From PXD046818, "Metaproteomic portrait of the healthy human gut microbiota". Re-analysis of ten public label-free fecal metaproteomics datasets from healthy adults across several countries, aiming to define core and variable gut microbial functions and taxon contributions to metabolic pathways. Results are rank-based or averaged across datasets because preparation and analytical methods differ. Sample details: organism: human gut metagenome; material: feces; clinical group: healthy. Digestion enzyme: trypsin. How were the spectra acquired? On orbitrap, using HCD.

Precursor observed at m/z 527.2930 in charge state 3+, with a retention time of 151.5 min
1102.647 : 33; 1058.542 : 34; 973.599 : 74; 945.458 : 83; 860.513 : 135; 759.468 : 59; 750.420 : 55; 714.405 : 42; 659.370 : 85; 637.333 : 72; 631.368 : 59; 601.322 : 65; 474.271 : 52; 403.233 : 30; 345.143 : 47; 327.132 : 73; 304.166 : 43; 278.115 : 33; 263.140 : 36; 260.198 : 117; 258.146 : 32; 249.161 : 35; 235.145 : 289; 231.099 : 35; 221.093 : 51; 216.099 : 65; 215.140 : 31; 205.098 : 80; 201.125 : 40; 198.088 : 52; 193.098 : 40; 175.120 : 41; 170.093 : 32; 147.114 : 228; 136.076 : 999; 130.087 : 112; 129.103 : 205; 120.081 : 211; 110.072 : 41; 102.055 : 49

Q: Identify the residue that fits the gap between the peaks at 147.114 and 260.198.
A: The step is 113.084; leucine or isoleucine (L/I) has residue mass 113.084 and matches it.

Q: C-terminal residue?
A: Residue: lysine (K).

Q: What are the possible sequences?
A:
1. VYGGTELTKEEILK, probability 0.99

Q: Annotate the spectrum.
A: 147.114 [y1 +K]; 260.198 [y2 +L]; 631.368 [y5 +EEI]; 759.468 [y6 +K]; 860.513 [y7 +T]; 973.599 [y8 +L]; 1102.647 [y9 +E]; 659.370 [y12²⁺ +GGT]; 263.140 [b2 +VY]; 129.103 [y1-H2O]; 130.087 [y1-NH3]; 235.145 [a2]; 193.098 [int YG-CO]; 198.088 [int GGT-H2O]; 215.140 [int LT]; 216.099 [int GGT]; 221.093 [int YG]; 231.099 [int TE]; 258.146 [int KE]; 278.115 [int YGG]; 345.143 [int GGTE]; 102.055 [imm(E)]; 136.076 [imm(Y)]

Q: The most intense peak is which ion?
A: For m/z 136.076, the assignment is imm(Y): the immonium ion of tyrosine.

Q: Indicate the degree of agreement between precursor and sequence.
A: The m/z calculates to 527.2908, so the error is +4.2 ppm.

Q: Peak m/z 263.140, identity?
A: The signal at m/z 263.140 corresponds to b2, namely the first 2 residues (VY), charge 1+.

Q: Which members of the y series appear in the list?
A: y1, y2, y5, y6, y7, y8, y9 and y12.